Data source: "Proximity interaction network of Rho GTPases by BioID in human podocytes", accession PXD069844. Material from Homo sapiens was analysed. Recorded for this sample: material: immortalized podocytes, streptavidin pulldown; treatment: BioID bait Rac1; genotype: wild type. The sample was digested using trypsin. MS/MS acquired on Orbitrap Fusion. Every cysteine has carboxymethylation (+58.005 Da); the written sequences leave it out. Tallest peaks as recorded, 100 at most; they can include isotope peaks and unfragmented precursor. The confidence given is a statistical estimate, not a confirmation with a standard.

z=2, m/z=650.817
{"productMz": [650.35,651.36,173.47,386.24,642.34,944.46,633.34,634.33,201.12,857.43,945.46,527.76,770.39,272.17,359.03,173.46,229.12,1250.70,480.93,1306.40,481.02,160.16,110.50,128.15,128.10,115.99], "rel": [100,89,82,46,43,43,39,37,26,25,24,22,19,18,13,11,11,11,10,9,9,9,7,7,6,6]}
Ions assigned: 272.17 [y2], 642.34 [y6], 770.39 [y7], 857.43 [y8], 944.46 [y9], 229.12 [b2], 527.76 [y10-H2O^2], 201.12 [a2], 945.46 [y9 M+1]
Likeliest peptide: DLQSSQGGQQPR (confidence 0.99)
Calculated mass: 1299.6167 Da; Matched intensity: 32%; Protein: E3 ubiquitin-protein ligase SH3RF1 (SH3RF1, Q7Z6J0); Neutral mass: 1299.619 Da; Order not shown by the fragments: D1-L2, G7-Q10, P11-R12